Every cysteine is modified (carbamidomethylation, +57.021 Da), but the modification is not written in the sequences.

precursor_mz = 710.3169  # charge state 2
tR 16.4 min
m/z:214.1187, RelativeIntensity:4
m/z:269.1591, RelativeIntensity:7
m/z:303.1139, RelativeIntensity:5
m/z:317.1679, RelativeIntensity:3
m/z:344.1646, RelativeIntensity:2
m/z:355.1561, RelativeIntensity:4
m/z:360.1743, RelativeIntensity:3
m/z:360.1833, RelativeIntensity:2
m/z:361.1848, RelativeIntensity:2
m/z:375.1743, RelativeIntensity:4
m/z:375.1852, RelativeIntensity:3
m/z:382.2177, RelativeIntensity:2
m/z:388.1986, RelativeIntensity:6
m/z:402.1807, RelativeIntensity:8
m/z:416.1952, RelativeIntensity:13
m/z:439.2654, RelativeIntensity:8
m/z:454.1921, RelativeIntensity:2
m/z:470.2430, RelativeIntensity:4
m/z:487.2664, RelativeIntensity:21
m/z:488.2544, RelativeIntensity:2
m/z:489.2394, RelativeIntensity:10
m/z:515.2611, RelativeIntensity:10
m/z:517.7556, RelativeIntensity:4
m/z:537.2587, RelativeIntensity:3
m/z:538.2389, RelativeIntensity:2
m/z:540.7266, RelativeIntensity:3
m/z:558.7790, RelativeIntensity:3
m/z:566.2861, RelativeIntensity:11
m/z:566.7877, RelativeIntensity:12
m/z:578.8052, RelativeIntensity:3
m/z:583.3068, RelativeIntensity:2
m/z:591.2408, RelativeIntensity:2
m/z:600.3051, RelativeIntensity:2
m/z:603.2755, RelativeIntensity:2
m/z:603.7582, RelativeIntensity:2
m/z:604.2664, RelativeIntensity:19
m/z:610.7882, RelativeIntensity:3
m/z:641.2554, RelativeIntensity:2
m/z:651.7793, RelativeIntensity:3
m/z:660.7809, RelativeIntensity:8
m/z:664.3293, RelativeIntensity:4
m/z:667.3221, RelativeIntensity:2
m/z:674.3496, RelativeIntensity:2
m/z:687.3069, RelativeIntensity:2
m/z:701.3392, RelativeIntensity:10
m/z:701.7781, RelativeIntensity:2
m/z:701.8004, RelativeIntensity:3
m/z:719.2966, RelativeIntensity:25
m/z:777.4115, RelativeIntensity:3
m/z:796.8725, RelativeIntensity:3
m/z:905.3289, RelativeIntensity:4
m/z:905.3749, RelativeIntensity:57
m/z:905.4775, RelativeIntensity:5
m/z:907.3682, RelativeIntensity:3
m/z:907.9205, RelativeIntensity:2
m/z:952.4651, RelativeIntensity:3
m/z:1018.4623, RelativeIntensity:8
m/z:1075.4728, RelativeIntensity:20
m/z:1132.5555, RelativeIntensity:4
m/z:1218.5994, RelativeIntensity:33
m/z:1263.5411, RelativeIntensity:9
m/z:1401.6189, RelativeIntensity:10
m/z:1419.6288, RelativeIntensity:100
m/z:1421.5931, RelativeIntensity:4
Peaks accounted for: 214.1187 -> b3, 303.1139 -> internal-GGMG, 361.1848 -> y3, 402.1807 -> b5, 487.2664 -> a6, 489.2394 -> y4, 515.2611 -> b6, 538.2389 -> y9++, 603.7582 -> y10++, 604.2664 -> y5, 651.7793 -> y12-H2O++, 660.7809 -> y12++, 701.3392 -> b7, 701.8004 -> precursor-NH3++, 719.2966 -> y6, 905.3749 -> y7, 1018.4623 -> y8, 1075.4728 -> y9, 1263.5411 -> y11, 1419.6288 -> precursor
Candidate sequences:
* VGGMGIWDDQDAR 0.99
Mods: none; Formula: C59H90N18O21S; Calculated monoisotopic mass: 1418.6249 Da; Precursor error: -4.0 ppm; Matched intensity: 61%; Taxon: Akkermansia muciniphila; Measured neutral mass: 1418.619 Da

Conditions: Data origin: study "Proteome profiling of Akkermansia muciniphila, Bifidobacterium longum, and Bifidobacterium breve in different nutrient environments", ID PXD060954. The sample was prepared from Akkermansia muciniphila ATCC BAA-835. Recorded for this sample: strain: ATCC BAA-835; treatment: monoculture; medium: BHI base medium; material: cell pellet; time: 24 h. Cleaved with trypsin. For these measurements the instrument was timsTOF Pro.